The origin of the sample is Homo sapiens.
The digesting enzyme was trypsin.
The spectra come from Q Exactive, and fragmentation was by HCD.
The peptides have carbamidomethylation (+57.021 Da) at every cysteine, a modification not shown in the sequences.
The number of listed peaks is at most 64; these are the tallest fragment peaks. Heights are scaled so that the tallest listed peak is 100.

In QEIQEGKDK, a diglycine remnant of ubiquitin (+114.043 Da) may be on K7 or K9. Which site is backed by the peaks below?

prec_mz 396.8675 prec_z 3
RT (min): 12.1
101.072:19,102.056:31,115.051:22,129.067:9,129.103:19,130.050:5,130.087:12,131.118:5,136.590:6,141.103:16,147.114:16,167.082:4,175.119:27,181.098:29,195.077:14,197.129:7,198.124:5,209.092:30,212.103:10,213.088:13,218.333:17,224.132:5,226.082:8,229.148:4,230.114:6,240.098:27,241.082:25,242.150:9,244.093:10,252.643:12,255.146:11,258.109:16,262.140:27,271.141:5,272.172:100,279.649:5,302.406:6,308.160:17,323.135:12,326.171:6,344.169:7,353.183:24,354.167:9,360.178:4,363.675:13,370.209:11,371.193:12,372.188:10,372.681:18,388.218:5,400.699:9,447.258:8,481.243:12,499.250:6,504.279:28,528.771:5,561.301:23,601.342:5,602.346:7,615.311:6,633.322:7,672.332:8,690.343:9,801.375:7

The site of modification is K7; the peptide is QEIQEGK[+114.0429]DK. Ion(s) y(1) at 147.114 and y(2) at 262.140: match for K7, no match for K9.

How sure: almost certain, 99%
What each peak is: 101.072 a(1), 102.056 immonium E, 129.103 y(1)-H2O, 130.087 y(1)-NH3, 147.114 y(1), 230.114 a(2), 240.098 b(2)-H2O, 241.082 b(2)-NH3, 252.643 y(3)^2+, 258.109 b(2), 262.140 y(2), 353.183 b(3)-H2O, 354.167 b(3)-NH3, 371.193 b(3), 400.699 y(6)-H2O^2+, 481.243 b(4)-H2O, 499.250 b(4), 504.279 y(3), 561.301 y(4), 672.332 y(5)-H2O, 690.343 y(5), 801.375 y(6)-NH3